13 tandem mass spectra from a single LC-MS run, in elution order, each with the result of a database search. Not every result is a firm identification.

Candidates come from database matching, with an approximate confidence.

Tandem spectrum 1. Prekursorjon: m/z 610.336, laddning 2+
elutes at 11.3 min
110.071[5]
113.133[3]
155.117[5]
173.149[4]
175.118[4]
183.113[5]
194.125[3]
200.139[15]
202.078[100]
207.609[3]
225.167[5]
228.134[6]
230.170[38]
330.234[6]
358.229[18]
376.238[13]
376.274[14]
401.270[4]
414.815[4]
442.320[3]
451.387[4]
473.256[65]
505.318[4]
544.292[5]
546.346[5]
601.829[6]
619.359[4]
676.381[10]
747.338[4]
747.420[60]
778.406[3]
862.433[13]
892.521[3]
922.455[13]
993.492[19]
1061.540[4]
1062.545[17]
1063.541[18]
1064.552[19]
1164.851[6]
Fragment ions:
376.274: y1
505.318: y2
619.359: y3
676.381: y4
747.420: y5
358.229: b1
473.256: b2
544.292: b3
330.234: a1
601.829: parent-NH3++
230.170: whole tag
Possible sequences: {"[TMT6plex]-QDAGNEK[TMT6plex]": "95%"}
Elemental formula: C45[13C]8H88N12[15N]2O18
Intensity explained: 42%
Bonds covered: 6 of 6
Observed mass: 1218.657 Da

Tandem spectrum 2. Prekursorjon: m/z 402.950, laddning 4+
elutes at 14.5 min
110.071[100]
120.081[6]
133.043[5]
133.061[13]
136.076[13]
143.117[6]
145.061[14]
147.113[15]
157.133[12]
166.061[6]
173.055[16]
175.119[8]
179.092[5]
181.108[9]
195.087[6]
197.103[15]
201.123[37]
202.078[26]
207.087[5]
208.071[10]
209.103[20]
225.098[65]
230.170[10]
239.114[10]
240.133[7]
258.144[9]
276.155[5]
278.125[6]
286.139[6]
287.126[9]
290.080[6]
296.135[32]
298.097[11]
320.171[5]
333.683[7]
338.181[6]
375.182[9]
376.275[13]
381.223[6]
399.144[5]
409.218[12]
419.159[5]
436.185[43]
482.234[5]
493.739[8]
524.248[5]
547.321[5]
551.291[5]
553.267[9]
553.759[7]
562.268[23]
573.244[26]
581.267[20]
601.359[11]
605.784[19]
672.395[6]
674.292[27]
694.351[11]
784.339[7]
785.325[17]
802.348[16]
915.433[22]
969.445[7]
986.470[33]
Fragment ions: no ion series assigned
Possible sequences: no peptide assigned
Observed mass: 1607.771 Da

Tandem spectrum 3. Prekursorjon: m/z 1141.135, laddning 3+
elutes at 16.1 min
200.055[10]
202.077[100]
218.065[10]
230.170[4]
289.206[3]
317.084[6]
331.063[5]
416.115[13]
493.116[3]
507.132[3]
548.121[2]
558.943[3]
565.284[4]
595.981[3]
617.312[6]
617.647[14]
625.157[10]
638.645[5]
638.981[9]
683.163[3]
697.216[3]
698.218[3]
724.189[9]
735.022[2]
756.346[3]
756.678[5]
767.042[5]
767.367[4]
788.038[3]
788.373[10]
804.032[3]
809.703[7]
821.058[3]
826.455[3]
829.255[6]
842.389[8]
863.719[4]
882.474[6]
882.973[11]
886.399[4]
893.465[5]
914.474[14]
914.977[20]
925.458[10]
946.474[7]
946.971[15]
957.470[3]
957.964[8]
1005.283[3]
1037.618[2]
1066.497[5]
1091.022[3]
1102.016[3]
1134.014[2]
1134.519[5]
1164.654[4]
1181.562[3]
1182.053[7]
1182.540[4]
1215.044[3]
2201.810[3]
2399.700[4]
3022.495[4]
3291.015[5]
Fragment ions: no ion series assigned
Possible sequences: no reliable match
Observed mass: 3420.383 Da

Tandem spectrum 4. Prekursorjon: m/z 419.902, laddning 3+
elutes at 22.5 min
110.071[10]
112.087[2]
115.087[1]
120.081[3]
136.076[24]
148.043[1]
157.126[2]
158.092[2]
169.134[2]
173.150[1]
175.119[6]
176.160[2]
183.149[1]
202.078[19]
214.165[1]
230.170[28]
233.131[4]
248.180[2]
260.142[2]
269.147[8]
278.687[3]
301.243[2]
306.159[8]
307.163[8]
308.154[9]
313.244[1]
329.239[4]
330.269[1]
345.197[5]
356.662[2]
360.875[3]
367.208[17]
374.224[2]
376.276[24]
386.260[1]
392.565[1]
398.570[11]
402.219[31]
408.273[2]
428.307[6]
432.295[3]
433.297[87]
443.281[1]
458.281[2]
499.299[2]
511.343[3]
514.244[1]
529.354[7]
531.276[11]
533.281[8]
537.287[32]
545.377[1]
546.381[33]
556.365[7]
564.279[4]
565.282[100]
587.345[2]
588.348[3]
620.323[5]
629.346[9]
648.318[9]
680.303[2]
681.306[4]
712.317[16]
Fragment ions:
376.276: y1
433.297: y2
546.381: y3
345.197: b1
402.219: b2
565.282: b3
712.317: b4
529.354: y3-NH3
648.318: b4-CH4SO
374.224: a2
537.287: a3
398.570: parent-CH4SO+++
629.346: parent++
136.076: immonium Y
230.170: whole tag
Possible sequences: {"[TMT6plex]-DGYM[Oxidation]IGK[TMT6plex]": "90%"}
Elemental formula: C50[13C]8H94N10[15N]2O16S
Intensity explained: 68%
Bonds covered: 6 of 6
Observed mass: 1256.684 Da

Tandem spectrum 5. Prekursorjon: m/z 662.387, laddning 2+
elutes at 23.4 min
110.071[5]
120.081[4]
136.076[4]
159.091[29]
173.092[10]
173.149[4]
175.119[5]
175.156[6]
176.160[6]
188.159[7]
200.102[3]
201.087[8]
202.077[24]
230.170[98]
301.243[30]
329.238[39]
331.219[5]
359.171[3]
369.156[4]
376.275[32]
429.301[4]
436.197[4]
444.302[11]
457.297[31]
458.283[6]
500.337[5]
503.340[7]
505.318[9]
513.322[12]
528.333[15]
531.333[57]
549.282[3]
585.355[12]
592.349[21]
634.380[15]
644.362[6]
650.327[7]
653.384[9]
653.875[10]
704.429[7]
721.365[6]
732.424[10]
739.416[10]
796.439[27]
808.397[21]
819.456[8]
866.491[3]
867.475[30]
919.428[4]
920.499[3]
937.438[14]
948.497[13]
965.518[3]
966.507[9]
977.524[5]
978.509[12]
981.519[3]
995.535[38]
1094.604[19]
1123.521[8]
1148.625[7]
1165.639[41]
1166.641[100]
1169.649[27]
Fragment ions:
376.275: y1
505.318: y2
592.349: y3
739.416: y4
796.439: y5
867.475: y6
995.535: y7
329.238: b1
457.297: b2
528.333: b3
585.355: b4
732.424: b5
819.456: b6
948.497: b7
977.524: y7-H2O
978.509: y7-NH3
301.243: a1
429.301: a2
500.337: a3
704.429: a5
920.499: a7
653.384: parent-H2O++
653.875: parent-NH3++
120.081: immonium F
230.170: whole tag
Possible sequences: {"[TMT6plex]-VQAGFSEK[TMT6plex]": "95%"}
Elemental formula: C54[13C]8H100N12[15N]2O17
Intensity explained: 48%
Bonds covered: 7 of 7
Observed mass: 1322.759 Da

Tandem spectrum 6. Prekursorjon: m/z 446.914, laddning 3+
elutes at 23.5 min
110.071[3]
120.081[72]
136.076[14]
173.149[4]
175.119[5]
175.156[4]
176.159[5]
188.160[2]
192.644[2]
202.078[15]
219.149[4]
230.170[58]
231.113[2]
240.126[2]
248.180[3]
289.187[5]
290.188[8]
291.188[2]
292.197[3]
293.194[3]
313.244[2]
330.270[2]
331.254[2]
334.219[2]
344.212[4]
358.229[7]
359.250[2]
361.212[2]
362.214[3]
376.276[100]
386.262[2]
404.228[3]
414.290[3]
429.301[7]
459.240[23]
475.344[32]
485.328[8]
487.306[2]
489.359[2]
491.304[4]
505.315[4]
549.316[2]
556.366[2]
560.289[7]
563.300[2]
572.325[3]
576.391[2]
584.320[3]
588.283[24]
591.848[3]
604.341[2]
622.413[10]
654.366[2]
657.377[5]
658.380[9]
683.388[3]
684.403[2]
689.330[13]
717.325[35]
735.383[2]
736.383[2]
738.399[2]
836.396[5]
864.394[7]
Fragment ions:
376.276: y1
475.344: y2
622.413: y3
344.212: b1
459.240: b2
588.283: b3
717.325: b4
864.394: b5
359.250: y1-NH3
560.289: a3
689.330: a4
836.396: a5
120.081: immonium F
230.170: whole tag
Possible sequences: {"[TMT6plex]-NDEEFVK[TMT6plex]": "85%", "something unlisted": "15%"}
Elemental formula: C54[13C]8H97N11[15N]2O19
Intensity explained: 68%
Bonds covered: 6 of 6
Observed mass: 1337.720 Da

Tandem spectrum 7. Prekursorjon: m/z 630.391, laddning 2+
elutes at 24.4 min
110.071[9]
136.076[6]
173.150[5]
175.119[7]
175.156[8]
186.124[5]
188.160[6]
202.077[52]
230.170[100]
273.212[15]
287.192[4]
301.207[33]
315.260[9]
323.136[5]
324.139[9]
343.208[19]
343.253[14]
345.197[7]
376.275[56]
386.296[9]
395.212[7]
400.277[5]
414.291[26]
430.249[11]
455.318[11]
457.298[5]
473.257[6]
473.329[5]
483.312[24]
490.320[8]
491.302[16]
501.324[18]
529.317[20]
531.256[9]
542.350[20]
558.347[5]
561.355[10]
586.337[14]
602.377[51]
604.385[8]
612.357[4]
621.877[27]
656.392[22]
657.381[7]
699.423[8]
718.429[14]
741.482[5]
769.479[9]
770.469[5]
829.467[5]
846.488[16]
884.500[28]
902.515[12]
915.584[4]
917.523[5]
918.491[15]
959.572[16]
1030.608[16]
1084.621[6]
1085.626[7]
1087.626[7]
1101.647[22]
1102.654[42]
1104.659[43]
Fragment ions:
376.275: y1
490.320: y2
561.355: y3
917.523: y6
343.253: b1
457.298: b2
586.337: b3
699.423: b4
770.469: b5
884.500: b6
315.260: a1
558.347: a3
621.877: parent-NH3++
230.170: whole tag
Possible sequences: {"[TMT6plex]-LNEIANK[TMT6plex]": "80%", "something unlisted": "20%"}
Observed mass: 1258.767 Da

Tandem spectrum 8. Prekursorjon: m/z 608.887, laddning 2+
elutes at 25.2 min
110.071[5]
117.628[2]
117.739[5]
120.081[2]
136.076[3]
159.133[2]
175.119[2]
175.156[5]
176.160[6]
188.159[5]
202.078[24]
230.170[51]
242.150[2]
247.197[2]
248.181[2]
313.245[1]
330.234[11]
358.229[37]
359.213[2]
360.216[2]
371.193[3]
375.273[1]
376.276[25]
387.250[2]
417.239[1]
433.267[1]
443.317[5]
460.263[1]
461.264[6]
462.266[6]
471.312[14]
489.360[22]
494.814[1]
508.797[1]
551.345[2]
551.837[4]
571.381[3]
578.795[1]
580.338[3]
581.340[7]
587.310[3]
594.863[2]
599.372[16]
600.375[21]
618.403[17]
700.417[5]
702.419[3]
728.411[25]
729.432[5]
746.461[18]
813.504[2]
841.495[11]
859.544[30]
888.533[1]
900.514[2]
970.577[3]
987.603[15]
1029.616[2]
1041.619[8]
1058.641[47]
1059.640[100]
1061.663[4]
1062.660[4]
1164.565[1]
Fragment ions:
376.276: y1
489.360: y2
618.403: y3
746.461: y4
859.544: y5
358.229: b2
471.312: b3
599.372: b4
728.411: b5
841.495: b6
729.432: y4-NH3
330.234: a2
443.317: a3
571.381: a4
700.417: a5
813.504: a6
600.375: parent-NH3++
242.150: int. IQ
371.193: int. IQE
230.170: whole tag
Possible sequences: {"[TMT6plex]-AGIQEIK[TMT6plex]": "60%", "something unlisted": "40%"}
Observed mass: 1215.759 Da

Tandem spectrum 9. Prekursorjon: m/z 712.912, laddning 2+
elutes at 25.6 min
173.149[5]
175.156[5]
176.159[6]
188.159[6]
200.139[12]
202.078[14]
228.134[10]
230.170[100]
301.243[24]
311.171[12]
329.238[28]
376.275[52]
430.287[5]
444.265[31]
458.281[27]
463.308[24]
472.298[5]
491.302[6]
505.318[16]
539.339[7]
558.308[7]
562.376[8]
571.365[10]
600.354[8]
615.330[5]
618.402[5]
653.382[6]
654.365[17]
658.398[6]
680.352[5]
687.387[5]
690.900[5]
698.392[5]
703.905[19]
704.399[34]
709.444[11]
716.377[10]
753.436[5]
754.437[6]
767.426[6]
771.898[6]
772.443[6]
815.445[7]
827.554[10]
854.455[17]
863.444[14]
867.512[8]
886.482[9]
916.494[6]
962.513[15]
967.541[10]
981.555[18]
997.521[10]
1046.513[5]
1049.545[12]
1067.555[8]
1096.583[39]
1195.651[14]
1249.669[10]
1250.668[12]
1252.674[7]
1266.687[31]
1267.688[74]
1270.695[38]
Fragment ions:
376.275: y1
463.308: y2
562.376: y3
709.444: y4
867.512: y6
981.555: y7
1096.583: y8
329.238: b1
444.265: b2
558.308: b3
615.330: b4
716.377: b5
863.444: b6
962.513: b7
1049.545: b8
301.243: a1
703.905: parent-H2O++
704.399: parent-NH3++
230.170: whole tag
Possible sequences: {"[TMT6plex]-VDNGTFVSK[TMT6plex]": "98%"}
Elemental formula: C58[13C]8H107N13[15N]2O19
Intensity explained: 48%
Bonds covered: 8 of 8
Observed mass: 1423.809 Da

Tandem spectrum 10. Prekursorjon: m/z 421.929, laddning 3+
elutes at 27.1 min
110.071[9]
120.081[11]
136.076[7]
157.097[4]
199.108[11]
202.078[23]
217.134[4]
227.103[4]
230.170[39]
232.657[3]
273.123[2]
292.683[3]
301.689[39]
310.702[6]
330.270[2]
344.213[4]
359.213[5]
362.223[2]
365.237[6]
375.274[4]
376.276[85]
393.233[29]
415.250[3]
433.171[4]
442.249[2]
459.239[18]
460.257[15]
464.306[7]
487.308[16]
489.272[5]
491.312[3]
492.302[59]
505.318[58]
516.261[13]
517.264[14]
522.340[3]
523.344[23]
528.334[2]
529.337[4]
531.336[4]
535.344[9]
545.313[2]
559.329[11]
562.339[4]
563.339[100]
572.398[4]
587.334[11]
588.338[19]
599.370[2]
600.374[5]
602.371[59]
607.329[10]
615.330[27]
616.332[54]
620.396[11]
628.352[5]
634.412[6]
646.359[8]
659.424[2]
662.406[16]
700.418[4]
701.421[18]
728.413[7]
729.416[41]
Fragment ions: no ion series assigned
Possible sequences: unknown
Observed mass: 1262.765 Da

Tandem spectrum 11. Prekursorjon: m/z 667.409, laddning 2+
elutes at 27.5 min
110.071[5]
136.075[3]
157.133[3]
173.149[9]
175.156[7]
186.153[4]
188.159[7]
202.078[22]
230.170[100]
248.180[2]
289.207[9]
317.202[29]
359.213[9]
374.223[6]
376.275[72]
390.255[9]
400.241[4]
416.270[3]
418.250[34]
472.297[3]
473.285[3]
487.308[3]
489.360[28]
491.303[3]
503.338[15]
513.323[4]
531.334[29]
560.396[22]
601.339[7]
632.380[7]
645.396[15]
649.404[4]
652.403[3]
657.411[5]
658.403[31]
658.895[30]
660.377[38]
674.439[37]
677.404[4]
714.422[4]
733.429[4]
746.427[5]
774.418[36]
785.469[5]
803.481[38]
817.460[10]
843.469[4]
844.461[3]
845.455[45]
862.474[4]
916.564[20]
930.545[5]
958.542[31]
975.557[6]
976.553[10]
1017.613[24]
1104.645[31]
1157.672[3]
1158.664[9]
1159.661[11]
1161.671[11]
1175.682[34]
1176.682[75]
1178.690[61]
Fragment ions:
376.275: y1
489.360: y2
560.396: y3
674.439: y4
803.481: y5
916.564: y6
1017.613: y7
317.202: b1
418.250: b2
531.334: b3
660.377: b4
774.418: b5
845.455: b6
958.542: b7
657.411: y4-NH3
785.469: y5-H2O
400.241: b2-H2O
513.323: b3-H2O
289.207: a1
390.255: a2
503.338: a3
632.380: a4
746.427: a5
817.460: a6
930.545: a7
658.403: parent-H2O++
658.895: parent-NH3++
230.170: whole tag
Possible sequences: {"[TMT6plex]-STIENALK[TMT6plex]": "98%"}
Elemental formula: C53[13C]8H106N12[15N]2O18
Intensity explained: 65%
Bonds covered: 7 of 7
Observed mass: 1332.803 Da

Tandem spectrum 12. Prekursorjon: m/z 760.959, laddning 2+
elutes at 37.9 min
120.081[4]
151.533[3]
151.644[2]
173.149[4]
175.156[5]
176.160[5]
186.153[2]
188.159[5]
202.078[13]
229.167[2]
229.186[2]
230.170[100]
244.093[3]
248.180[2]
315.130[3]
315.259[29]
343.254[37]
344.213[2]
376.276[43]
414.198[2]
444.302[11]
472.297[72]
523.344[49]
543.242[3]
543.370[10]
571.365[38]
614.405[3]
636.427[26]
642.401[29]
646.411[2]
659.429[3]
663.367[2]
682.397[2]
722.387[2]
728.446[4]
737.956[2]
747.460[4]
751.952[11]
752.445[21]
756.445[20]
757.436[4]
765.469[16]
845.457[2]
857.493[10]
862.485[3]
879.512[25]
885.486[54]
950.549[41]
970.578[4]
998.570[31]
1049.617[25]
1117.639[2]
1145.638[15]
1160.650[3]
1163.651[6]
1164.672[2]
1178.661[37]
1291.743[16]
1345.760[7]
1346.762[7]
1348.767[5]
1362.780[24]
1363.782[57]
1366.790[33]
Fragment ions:
376.276: y1
523.344: y2
636.427: y3
765.469: y4
879.512: y5
950.549: y6
1049.617: y7
1178.661: y8
343.254: b1
472.297: b2
571.365: b3
642.401: b4
756.445: b5
885.486: b6
998.570: b7
1145.638: b8
747.460: y4-H2O
862.485: y5-NH3
1160.650: y8-H2O
315.259: a1
444.302: a2
543.370: a3
614.405: a4
728.446: a5
857.493: a6
970.578: a7
1117.639: a8
751.952: parent-H2O++
752.445: parent-NH3++
244.093: int. NE
315.130: int. ANE
414.198: int. EVAN
120.081: immonium F
230.170: whole tag
Possible sequences: {"[TMT6plex]-IEVANEIFK[TMT6plex]": "99%"}
Elemental formula: C65[13C]8H119N13[15N]2O19
Intensity explained: 78%
Bonds covered: 8 of 8
Observed mass: 1519.903 Da

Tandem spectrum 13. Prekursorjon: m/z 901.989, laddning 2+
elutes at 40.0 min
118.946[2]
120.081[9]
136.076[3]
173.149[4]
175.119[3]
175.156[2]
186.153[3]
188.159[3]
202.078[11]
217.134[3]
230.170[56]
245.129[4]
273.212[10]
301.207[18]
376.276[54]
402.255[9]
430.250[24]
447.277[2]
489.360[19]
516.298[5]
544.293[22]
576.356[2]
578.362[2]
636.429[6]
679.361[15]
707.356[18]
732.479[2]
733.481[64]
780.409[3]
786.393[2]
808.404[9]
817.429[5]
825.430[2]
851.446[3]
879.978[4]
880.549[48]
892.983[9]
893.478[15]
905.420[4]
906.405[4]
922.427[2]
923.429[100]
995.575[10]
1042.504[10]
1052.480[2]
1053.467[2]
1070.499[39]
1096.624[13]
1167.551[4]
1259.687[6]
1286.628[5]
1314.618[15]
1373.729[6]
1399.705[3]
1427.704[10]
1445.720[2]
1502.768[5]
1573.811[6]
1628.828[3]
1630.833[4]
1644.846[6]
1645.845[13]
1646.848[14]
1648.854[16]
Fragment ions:
376.276: y1
489.360: y2
636.429: y3
733.481: y4
880.549: y5
1096.624: y7
1259.687: y8
1373.729: y9
1502.768: y10
301.207: b1
430.250: b2
544.293: b3
707.356: b4
923.429: b6
1070.499: b7
1167.551: b8
1314.618: b9
1427.704: b10
905.420: b6-H2O
906.405: b6-NH3
1052.480: b7-H2O
1053.467: b7-NH3
273.212: a1
402.255: a2
516.298: a3
679.361: a4
1042.504: a7
1286.628: a9
1399.705: a10
892.983: parent-H2O++
893.478: parent-NH3++
217.134: int. FP-CO
245.129: int. FP
120.081: immonium F
136.076: immonium Y
230.170: whole tag
Possible sequences: {"[TMT6plex]-AENYSEFPFIK[TMT6plex]": "99%"}
Elemental formula: C80[13C]8H129N15[15N]2O23
Intensity explained: 82%
Bonds covered: 9 of 10
Observed mass: 1801.963 Da

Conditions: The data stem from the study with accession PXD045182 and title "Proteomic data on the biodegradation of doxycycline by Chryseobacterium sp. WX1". Organism(s): Chryseobacterium sp. P567. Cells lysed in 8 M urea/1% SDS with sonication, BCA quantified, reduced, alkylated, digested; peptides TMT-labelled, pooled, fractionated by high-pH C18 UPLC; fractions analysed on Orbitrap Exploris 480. Recorded for this sample: strain: WX1; material: cells; time: 24 h; medium: doxycycline degradation medium. Proteins were cut into peptides with trypsin. Spectra were recorded on Orbitrap Exploris 480 using HCD fragmentation.